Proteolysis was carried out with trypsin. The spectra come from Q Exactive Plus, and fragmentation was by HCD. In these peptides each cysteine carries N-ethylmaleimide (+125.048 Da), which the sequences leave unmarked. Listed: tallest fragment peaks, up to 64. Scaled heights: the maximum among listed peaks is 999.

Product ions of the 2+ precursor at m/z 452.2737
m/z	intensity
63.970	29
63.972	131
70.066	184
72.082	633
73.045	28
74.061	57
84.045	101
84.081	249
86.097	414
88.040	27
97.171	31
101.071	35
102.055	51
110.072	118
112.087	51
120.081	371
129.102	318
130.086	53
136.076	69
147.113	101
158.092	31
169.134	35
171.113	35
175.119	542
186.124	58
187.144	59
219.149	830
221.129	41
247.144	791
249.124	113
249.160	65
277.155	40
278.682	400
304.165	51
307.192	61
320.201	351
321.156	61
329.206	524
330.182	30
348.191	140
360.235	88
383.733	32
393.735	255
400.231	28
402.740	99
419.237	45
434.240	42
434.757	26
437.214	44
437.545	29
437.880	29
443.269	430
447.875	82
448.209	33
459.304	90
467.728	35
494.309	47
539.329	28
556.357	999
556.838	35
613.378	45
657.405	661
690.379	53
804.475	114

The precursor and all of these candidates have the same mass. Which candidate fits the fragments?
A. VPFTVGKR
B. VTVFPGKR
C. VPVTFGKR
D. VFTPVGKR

D, i.e. VFTPVGKR. Tally of matched b and y ions: 5 for A, 4 for B, 4 for C and 11 for D.

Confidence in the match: almost certain, 99%
Peak assignments: 70.066: imm(P), 72.082: imm(V), 74.061: imm(T), 84.081: imm(K-NH3), 112.087: imm(R-NH3), 120.081: imm(F), 158.092: y1-NH3+, 175.119: y1+, 186.124: GK internal, 219.149: a2+, 221.129: FT-CO internal, 247.144: b2+, 249.124: FT internal, 278.682: y5++, 320.201: a3+, 329.206: y6++, 330.182: b3-H2O+, 348.191: b3+, 360.235: y3+, 393.735: y7-H2O++, 402.740: y7++, 443.269: prec-H2O++, 459.304: y4+, 539.329: y5-NH3+, 556.357: y5+, 657.405: y6+, 804.475: y7+